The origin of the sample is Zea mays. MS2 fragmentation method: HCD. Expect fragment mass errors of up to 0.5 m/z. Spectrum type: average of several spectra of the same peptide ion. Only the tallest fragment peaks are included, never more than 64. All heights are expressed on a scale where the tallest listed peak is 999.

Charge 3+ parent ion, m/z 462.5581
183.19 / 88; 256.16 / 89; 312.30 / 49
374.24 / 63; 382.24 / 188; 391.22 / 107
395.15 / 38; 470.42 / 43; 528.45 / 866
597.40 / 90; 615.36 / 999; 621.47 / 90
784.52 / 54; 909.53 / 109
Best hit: GSWFGVHEDVPR (90%)
Modified residues: none; Monoisotopic mass: 1384.6524 Da; Residues the ladder does not order: G1-S2, F4-H7, E8-R12
Fragment matches:
mz,ion
615.36,y5
528.45,y9^2
621.47,y10^2
597.40,b11-H2O^2 or y5-H2O